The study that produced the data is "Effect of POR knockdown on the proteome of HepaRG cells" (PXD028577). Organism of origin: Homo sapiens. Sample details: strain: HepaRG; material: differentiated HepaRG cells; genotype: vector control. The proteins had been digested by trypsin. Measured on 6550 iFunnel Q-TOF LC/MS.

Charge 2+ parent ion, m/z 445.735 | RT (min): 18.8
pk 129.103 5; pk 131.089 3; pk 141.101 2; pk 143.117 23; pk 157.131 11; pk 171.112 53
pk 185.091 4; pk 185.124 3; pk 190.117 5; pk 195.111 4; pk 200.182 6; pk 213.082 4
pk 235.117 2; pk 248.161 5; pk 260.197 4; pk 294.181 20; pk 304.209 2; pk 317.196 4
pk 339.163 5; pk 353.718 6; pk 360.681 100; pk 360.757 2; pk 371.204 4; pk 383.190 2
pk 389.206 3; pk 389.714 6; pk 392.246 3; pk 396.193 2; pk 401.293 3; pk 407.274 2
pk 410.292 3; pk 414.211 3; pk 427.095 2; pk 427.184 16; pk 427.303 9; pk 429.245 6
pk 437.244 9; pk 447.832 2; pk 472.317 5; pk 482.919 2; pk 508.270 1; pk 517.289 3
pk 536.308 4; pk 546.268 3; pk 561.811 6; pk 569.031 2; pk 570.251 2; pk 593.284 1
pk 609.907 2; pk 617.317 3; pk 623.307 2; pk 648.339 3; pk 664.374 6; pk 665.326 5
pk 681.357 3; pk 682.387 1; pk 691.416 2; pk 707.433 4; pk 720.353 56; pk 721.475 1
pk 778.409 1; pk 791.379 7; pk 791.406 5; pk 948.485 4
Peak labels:
ion	m/z
y2 +FK	294.18
y4 +VD	508.27
y5 +D	623.31
y6 +P	720.35
y6 2+	360.68
y7 +A	791.41
y7 2+	396.19
b2 +VA	171.11
b4 +PD	383.19
y1-H2O	129.10
a2	143.12
int. PDVD	427.18
Putative IDs:
  VAPDVDFK	99%
Modified residues: none | Chemical formula: C41H63N9O13 | Calculated mass: 889.4545 Da | Intensity explained: 59% | Bond coverage: 5 of 7 | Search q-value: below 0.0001 | Taxon: Homo sapiens